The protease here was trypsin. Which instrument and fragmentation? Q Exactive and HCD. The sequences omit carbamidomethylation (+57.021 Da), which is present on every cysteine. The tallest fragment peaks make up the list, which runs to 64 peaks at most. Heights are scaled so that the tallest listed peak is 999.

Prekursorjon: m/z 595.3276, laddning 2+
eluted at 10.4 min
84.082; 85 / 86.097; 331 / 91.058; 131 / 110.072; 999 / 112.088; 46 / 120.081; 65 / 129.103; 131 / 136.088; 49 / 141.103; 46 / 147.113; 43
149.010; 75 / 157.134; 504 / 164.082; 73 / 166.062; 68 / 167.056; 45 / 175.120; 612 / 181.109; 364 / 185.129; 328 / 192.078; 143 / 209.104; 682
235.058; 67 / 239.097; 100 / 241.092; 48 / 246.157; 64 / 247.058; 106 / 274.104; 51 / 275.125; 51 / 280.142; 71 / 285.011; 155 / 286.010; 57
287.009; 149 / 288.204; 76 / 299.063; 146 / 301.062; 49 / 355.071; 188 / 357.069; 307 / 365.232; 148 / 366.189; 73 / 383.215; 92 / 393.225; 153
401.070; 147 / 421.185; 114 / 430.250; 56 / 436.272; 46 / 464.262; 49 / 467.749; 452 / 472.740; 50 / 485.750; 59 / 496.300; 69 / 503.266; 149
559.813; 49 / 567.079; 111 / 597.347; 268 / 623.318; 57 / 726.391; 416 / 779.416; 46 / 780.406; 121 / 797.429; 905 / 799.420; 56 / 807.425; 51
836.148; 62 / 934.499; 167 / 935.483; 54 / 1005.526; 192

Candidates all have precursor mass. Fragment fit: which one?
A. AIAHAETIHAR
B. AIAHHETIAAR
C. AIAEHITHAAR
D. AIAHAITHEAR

A. How many b and y ions does each candidate match? 14 for A, 10 for B, 8 for C and 12 for D.

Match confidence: almost certain, 99%
Marked peaks: 110.07 [imm. H], 797.43 [y7], 209.10 [internal AH], 175.12 [y1], 157.13 [a2], 467.75 [y8(2+)], 726.39 [y6], 181.11 [internal AH-CO], 86.10 [imm. L/I], 185.13 [b2], 597.35 [y5], 1005.53 [y9], 393.23 [b4], 503.27 [y9(2+)], 365.23 [a4], 780.41 [y7-NH3], 383.22 [y3], 366.19 [y3-NH3], 280.14 [internal AHA], 496.30 [y4], 246.16 [y2], 559.81 [y10(2+)], 464.26 [b5], 112.09 [imm. R-NH3], 779.42 [y7-H2O]